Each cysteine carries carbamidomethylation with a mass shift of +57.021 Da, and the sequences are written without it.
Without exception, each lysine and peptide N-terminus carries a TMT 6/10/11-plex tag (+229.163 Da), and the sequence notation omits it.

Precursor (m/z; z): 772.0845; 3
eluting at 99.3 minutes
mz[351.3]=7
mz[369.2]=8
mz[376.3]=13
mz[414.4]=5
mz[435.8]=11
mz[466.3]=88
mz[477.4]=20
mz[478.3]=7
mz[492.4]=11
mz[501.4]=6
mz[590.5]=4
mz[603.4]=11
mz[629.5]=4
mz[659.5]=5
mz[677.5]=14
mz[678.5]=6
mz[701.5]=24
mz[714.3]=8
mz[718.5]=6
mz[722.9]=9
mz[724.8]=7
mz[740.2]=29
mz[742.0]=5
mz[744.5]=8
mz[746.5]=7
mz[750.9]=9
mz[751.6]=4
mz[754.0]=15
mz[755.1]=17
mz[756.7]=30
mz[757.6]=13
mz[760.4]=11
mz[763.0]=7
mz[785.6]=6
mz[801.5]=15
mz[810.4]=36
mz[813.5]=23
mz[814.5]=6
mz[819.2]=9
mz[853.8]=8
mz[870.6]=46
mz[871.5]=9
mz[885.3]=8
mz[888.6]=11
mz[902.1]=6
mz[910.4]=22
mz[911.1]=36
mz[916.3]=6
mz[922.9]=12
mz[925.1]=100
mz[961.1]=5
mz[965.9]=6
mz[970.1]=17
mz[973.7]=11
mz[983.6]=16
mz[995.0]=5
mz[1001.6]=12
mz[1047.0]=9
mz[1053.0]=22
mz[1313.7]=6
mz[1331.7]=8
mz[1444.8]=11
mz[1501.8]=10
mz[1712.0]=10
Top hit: LASQGDSISS[+27.9949]QLGPIHPPPR
Estimated confidence: low
Alternatives: LASQGDSIS[+27.9949]SQLGPIHPPPR (low)
Localization is not certain.
Taxon: Homo sapiens
Marked peaks for the first candidate:
mz[351.3]=7 (y3-H2O)
mz[369.2]=8 (y3)
mz[376.3]=13 (unassigned)
mz[414.4]=5 (b2)
mz[435.8]=11 (y8++)
mz[466.3]=88 (y4)
mz[477.4]=20 (unassigned)
mz[478.3]=7 (unassigned)
mz[492.4]=11 (y9++)
mz[501.4]=6 (b3)
mz[590.5]=4 (unassigned)
mz[603.4]=11 (y5)
mz[629.5]=4 (b4)
mz[659.5]=5 (unassigned)
mz[677.5]=14 (unassigned)
mz[678.5]=6 (unassigned)
mz[701.5]=24 (unassigned)
mz[714.3]=8 (unassigned)
mz[718.5]=6 (unassigned)
mz[722.9]=9 (b12++)
mz[724.8]=7 (unassigned)
mz[740.2]=29 (unassigned)
mz[742.0]=5 (unassigned)
mz[744.5]=8 (unassigned)
mz[746.5]=7 (unassigned)
mz[750.9]=9 (unassigned)
mz[751.6]=4 (b13++)
mz[754.0]=15 (unassigned)
mz[755.1]=17 (unassigned)
mz[756.7]=30 (unassigned)
mz[757.6]=13 (unassigned)
mz[760.4]=11 (unassigned)
mz[763.0]=7 (unassigned)
mz[785.6]=6 (unassigned)
mz[801.5]=15 (b6)
mz[810.4]=36 (unassigned)
mz[813.5]=23 (y7)
mz[814.5]=6 (y7 13C)
mz[819.2]=9 (unassigned)
mz[853.8]=8 (unassigned)
mz[870.6]=46 (y8)
mz[871.5]=9 (y8 13C)
mz[885.3]=8 (unassigned)
mz[888.6]=11 (b7)
mz[902.1]=6 (unassigned)
mz[910.4]=22 (unassigned)
mz[911.1]=36 (unassigned)
mz[916.3]=6 (unassigned)
mz[922.9]=12 (unassigned)
mz[925.1]=100 (b16++)
mz[961.1]=5 (unassigned)
mz[965.9]=6 (unassigned)
mz[970.1]=17 (unassigned)
mz[973.7]=11 (b17++ or a8)
mz[983.6]=16 (y9)
mz[995.0]=5 (unassigned)
mz[1001.6]=12 (b8)
mz[1047.0]=9 (unassigned)
mz[1053.0]=22 (unassigned)
mz[1313.7]=6 (unassigned)
mz[1331.7]=8 (b11)
mz[1444.8]=11 (b12)
mz[1501.8]=10 (b13)
mz[1712.0]=10 (b15)

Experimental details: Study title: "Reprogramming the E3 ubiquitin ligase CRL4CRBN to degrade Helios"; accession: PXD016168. The sample originates from Homo sapiens. The sample: run type: fraction series; strain: Jurkat; material: cells; health: T-cell acute lymphoblastic leukemia cell line; time: 4 hours; tmt channels: vehicle (DMSO) x3, ALV1 1 µM, ALV2 1 µM; fraction: 17. The proteins underwent trypsin digestion. Measured on Orbitrap Fusion Lumos (CID). Expect fragment mass errors of up to 0.5 m/z.